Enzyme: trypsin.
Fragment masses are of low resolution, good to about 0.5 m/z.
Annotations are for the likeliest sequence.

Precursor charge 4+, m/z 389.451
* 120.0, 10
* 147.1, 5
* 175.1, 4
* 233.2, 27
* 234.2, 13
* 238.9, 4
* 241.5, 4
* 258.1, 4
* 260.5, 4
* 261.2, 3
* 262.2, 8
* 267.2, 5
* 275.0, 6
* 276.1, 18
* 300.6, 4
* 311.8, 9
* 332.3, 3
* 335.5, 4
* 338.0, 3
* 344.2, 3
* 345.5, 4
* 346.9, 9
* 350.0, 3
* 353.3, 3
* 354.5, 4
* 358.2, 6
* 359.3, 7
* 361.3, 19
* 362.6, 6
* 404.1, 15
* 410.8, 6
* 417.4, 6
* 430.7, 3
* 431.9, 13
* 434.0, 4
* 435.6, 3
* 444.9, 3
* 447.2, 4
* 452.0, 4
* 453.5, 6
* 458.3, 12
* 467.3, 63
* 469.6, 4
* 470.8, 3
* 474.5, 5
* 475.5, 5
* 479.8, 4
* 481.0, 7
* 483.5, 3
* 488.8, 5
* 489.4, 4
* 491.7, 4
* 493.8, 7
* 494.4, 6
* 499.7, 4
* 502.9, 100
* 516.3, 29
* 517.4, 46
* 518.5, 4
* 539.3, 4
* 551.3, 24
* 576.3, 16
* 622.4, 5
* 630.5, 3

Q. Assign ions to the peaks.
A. 147.1 y1, 551.3 y4, 346.9 y6²⁺, 276.1 b2, 431.9 b7²⁺, 467.3 b8²⁺, 502.9 b9²⁺, 458.3 b8-H2O²⁺, 311.8 y5²⁺ or b8³⁺, 404.1 y3 or b3, 576.3 y10²⁺ or b10²⁺, 120.0 imm F

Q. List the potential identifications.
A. KM(ox)KDTELAAFEQK
Confidence in the match: high, 99%